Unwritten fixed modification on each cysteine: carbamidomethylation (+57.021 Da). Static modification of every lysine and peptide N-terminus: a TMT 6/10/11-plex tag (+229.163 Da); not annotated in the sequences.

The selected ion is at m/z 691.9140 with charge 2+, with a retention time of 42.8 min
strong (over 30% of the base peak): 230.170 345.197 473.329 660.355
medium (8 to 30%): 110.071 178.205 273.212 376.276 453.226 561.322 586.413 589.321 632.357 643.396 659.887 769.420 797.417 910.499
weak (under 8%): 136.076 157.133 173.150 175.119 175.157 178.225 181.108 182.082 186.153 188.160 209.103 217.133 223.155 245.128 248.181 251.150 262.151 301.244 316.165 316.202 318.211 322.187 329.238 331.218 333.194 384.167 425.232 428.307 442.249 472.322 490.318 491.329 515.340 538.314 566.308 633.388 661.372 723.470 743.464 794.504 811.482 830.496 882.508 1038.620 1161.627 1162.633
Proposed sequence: DPFAHLPK
Probability: 0.99
Calculated monoisotopic mass: 1381.8124 Da
Mass error: +0.8 ppm
Backbone bonds with an ion: 7 of 7
Protein match: Elongation factor 1-gamma (Eef1g, Q9D8N0)
Position in protein: 278-285
Order taken from the database: none
Interpreted peaks: 473.329 is y2, 230.170 is tag ion, 345.197 is b1, 660.355 is b4, 797.417 is b5, 376.276 is y1, 589.321 is b3, 769.420 is a5, 110.071 is imm(H), 586.413 is y3, 453.226 is internal PFAH, 632.357 is a4, 561.322 is a3, 910.499 is b6, 566.308 is internal PFAHL, 1038.620 is y7, 251.150 is internal HL, 209.103 is internal AH, 223.155 is internal HL-28, 442.249 is b2, 245.128 is internal PF, 217.133 is internal PF-28, 316.165 is internal PFA, 723.470 is y4, 322.187 is internal AHL, 794.504 is y5, 882.508 is a6, 181.108 is internal AH-28

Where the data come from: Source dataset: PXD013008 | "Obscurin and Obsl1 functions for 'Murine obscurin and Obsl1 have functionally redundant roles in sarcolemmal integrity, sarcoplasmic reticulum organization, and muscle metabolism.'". The analysed material came from Mus musculus. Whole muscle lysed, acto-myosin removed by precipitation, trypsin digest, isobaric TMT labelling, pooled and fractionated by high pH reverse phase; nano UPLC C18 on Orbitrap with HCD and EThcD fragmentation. The sample: run type: fraction series; material: soleus muscle. Proteolysis: trypsin. Precursors were fragmented using HCD; instrument: LTQ Orbitrap Elite.